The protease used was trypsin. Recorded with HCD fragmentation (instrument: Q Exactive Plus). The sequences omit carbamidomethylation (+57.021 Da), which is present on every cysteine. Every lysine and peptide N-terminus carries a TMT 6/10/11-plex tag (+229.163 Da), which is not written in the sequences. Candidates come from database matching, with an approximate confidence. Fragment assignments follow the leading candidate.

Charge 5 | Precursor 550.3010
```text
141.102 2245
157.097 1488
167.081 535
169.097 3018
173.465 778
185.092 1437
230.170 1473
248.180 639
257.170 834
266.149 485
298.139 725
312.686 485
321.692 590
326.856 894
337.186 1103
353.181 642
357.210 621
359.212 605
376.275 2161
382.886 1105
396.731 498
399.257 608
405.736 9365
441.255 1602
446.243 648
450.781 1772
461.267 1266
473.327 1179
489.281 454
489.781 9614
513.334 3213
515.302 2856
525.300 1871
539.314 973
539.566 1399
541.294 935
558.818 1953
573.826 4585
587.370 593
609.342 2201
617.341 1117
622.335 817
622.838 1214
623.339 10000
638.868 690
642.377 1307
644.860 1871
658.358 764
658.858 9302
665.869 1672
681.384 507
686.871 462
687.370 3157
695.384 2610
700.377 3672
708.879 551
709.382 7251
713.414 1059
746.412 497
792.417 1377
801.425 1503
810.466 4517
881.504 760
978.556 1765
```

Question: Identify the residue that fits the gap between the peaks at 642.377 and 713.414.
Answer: The separation is 71.037, consistent with alanine (A) at residue mass 71.037.

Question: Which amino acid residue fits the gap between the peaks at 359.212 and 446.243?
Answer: They sit 87.031 apart, and that matches serine (S) (residue mass 87.032).

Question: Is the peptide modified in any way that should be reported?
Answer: No modifications to list.

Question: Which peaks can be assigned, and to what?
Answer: internal PA-CO 141.102; internal SP-CO 157.097; internal SP-H2O 167.081; internal PA 169.097; internal SP 185.092; cleaved tag 230.170; y2²⁺ 257.170; internal PAP 266.149; internal PAE 298.139; y3-H2O²⁺ 312.686; y3²⁺ 321.692; y7³⁺ 326.856; internal PAPA 337.186; internal PSPA 353.181; y4²⁺ 357.210; b1 359.212; y1 376.275; y9³⁺ 382.886; y5-H2O²⁺ 396.731; y5²⁺ 405.736; y6²⁺ 441.255; b2 446.243; b4²⁺ 450.781; y7²⁺ 489.781; y2 513.334; b5²⁺ 515.302; y8²⁺ 525.300; b6²⁺ 558.818; y9²⁺ 573.826; y10²⁺ 617.341; b7²⁺ 623.339; y3 642.377; b8²⁺ 658.858; y11²⁺ 665.869; b9-H2O²⁺ 700.377; b9²⁺ 709.382; y4 713.414; b11-H2O²⁺ 792.417; b11²⁺ 801.425; y5 810.466; y6 881.504; y7 978.556

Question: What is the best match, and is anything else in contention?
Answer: ESPKESEATPSPAPAPAEHK
Confidence: firm